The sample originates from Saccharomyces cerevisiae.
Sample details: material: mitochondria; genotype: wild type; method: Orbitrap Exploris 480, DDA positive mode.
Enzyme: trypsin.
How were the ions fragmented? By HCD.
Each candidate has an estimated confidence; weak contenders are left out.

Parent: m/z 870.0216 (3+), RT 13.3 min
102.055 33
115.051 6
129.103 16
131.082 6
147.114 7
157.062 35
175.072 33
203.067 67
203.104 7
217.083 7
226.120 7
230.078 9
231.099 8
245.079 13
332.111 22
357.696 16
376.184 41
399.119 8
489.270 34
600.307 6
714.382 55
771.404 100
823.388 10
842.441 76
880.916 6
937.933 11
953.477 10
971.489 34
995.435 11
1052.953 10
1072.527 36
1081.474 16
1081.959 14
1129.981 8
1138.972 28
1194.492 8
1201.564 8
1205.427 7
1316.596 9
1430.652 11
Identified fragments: 147.114: y1, 376.184: y4, 489.270: y5, 714.382: y7, 357.696: y7^2+, 771.404: y8, 842.441: y9, 971.489: y10, 1072.527: y11, 1201.564: y12, 1316.596: y13, 1430.652: y14, 823.388: y16^2+, 880.916: y17^2+, 937.933: y18^2+, 995.435: y19^2+, 1052.953: y20^2+, 1081.474: y21^2+, 1138.972: y22^2+, 203.067: b2, 332.111: b3, 129.103: y1-H2O, 600.307: y6-NH3, 953.477: y10-H2O, 1129.981: y22-H2O^2+, 1194.492: y23-H2O^2+, 175.072: a2, 115.051: internal-GG, 203.104: internal-ET-CO, 217.083: internal-DE-CO, 226.120: internal-PQ, 230.078: internal-DN, 231.099: internal-ET, 245.079: internal-DE, 102.055: immonium E
Rank 1: SDEN(deam)GDDNDSKNDETEAGPQLGGDK, 90%
PTMs: deamidation on N4
Molecular formula: C100H154N30O52
Monoisotopic mass: 2607.0328 Da
Explained intensity: 92%
Protein match: Mitochondrial intermembrane space import and assembly protein 40 (MIA40, P36046)
Location: 105-129
Precursor neutral mass: 2607.043 Da
Stretches of unproven order: S1-D2, S10-K11, P19-Q20, G22-D24